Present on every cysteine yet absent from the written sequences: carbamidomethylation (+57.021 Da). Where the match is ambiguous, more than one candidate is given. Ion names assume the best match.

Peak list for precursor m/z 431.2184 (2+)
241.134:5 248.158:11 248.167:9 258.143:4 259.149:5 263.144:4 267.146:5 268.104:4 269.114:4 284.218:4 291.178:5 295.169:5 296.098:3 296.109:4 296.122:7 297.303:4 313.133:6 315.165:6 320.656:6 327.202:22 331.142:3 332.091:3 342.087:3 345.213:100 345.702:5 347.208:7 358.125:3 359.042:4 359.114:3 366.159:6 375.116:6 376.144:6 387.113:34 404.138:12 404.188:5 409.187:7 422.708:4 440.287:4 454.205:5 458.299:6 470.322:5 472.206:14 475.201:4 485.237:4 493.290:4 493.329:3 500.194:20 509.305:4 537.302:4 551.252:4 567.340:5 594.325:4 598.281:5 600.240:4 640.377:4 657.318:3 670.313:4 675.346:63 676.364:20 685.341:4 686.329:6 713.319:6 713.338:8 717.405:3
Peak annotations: 248.158 y2 +TK | 345.213 y3 +P | 458.299 y4 +I | 675.346 y6 +GC | 404.138 b3 +WGC | 327.202 y3-H2O | 440.287 y4-H2O | 376.144 a3 | 422.708 precursor-NH3++ | 331.142 int GCI
Match: WGCIPTK
Est. probability: 0.85
Chemical formula: C39H60N10O10S | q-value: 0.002 | Protein: Dihydrolipoyl dehydrogenase (CCNA_01805, A0A0H3C955) | Position in protein: 45-51 | Species: Caulobacter vibrioides | Precursor neutral mass: 860.422 Da | Specificity: one end was not made by the enzyme | Order taken from the database: G2-C3, T6-K7

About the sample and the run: Sample origin: Caulobacter vibrioides NA1000. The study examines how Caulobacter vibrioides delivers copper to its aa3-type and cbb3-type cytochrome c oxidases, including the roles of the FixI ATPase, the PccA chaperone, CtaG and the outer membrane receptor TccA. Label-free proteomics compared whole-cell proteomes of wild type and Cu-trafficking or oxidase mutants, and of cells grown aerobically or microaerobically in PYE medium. Recorded for this sample: strain: NA1000; material: whole cells. The proteins were cleaved with trypsin. Instrument for these spectra: timsTOF Pro.